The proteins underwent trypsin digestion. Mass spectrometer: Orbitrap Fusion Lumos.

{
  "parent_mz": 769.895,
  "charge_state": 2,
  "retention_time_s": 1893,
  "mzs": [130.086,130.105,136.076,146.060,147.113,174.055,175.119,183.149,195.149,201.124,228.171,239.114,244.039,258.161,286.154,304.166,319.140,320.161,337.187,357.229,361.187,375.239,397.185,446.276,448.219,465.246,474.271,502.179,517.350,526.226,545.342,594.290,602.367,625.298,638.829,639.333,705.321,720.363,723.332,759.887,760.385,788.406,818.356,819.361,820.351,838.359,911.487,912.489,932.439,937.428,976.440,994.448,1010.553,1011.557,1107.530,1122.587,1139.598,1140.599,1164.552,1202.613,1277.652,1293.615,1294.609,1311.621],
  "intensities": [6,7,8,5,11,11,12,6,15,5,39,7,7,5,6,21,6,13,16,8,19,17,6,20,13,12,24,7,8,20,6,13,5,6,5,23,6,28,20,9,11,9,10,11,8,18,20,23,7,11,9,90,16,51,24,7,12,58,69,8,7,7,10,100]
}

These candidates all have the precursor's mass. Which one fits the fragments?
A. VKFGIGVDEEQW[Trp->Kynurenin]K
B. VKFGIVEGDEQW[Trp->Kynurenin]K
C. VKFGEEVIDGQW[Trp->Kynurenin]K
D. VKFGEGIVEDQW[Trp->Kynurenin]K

VKFGIGVDEEQW[Trp->Kynurenin]K, candidate A.

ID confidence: 0.90
Identified fragments: 1311.621: y11+ | 994.448: y8+ | 1164.552: y10+ | 228.171: b2+ | 720.363: y12++ | 1107.530: y9+ | 723.332: y5+ | 446.276: internal KFGI | 838.359: y6+ | 375.239: b3+ | 337.187: y2+ | 448.219: y3-NH3+ | 594.290: y4+ | 320.161: y2-NH3+ | 465.246: y3+ | 937.428: y7+ | 147.113: y1+ | 1294.609: y11-H2O+ isotope | 976.440: y8-H2O+ | 357.229: b3-H2O+ | 820.351: y6-H2O+ | 517.350: a5+ | 1202.613: b11+ | 1293.615: y11-H2O+ | 502.179: internal DEEQ | 319.140: internal QW[Trp->Kynurenin] | 130.086: y1-NH3+ | 545.342: b5+ | 705.321: y5-H2O+ | 602.367: b6+